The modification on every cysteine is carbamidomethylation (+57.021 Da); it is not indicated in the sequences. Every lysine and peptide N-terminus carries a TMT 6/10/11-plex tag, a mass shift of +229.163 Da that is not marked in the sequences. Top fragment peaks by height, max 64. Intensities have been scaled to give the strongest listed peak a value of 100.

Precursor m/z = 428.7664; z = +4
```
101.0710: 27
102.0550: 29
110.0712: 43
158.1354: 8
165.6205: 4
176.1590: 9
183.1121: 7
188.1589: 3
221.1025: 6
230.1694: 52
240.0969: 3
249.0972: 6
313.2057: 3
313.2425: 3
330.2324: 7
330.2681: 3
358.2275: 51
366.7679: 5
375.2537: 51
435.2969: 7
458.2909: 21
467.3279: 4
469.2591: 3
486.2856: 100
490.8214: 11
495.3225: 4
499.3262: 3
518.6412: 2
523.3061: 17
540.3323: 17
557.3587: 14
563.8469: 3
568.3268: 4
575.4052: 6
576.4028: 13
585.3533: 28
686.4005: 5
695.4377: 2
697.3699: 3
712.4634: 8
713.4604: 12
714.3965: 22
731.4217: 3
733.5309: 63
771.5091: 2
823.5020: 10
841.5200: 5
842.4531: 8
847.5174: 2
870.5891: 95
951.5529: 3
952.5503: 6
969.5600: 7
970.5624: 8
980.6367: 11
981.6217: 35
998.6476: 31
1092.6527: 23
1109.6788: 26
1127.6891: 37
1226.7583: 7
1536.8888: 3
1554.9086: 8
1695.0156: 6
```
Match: QQVEQHKK - high
Chemical formula: C67[13C]12H133N18[15N]3O20
Precursor mass error: +0.9 ppm
Share of listed intensity explained: 71%
From protein: Calponin-homology (CH) domain-containing protein (NEMVEDRAFT_v1g105300, A7S5D1)
Location: 429-436
Labelled peaks: 101.0710 = immonium Q; 102.0550 = immonium E; 110.0712 = immonium H; 230.1694 = intact tag; 330.2324 = a_1; 358.2275 = b_1; 458.2909 = a_2; 467.3279 = int HK-CO; 469.2591 = b_2-NH3; 486.2856 = b_2; 495.3225 = int HK; 557.3587 = a_3; 568.3268 = b_3-NH3; 585.3533 = b_3; 686.4005 = a_4; 697.3699 = b_4-NH3; 714.3965 = b_4; 733.5309 = y_2; 842.4531 = b_5; 870.5891 = y_3; 980.6367 = y_4-H2O; 981.6217 = y_4-NH3; 998.6476 = y_4; 1109.6788 = y_5-H2O; 1127.6891 = y_5; 1226.7583 = y_6

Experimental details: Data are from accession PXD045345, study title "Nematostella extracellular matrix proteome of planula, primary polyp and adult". Sample species: Nematostella vectensis. Recorded for this sample: material: decellularized mesoglea (extracellular matrix). Enzymatic digestion was performed using trypsin. MS used: Q Exactive.